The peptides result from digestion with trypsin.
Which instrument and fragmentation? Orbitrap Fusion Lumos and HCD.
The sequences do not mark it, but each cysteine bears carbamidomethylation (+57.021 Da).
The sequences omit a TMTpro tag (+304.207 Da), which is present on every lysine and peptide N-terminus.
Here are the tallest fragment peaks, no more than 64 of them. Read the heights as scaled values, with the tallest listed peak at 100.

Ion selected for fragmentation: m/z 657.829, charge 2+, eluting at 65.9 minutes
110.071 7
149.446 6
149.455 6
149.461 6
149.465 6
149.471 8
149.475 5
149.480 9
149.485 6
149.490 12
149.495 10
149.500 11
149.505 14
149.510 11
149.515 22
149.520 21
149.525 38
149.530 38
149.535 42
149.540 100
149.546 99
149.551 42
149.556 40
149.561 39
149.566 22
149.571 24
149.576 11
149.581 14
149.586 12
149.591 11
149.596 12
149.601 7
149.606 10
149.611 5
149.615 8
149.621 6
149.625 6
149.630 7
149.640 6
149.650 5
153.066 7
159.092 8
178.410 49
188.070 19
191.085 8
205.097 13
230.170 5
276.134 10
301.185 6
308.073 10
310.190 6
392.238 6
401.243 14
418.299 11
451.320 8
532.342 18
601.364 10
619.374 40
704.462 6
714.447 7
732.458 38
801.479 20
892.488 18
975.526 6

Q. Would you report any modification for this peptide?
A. Yes, list oxidation on M6.

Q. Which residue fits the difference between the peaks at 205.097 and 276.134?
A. Peak-to-peak difference 71.037; matches alanine (A), residue mass 71.037.

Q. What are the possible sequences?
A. LNSLCM[+15.9949]AW
Reliability: 99%

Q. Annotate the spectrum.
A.
  205.097 y1
  276.134 y2
  418.299 b1
  532.342 b2
  619.374 b3
  732.458 b4
  892.488 b5
  601.364 b3-H2O
  714.447 b4-H2O
  975.526 b6-CH4SO
  704.462 a4
  159.092 imm W

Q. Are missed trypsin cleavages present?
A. It has none.

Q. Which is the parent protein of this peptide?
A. Serine/threonine-protein phosphatase 2A 65 kDa regulatory subunit A alpha isoform (PPP2R1A, P30153), residues 443 to 450; number of other genes with the same peptide: 1.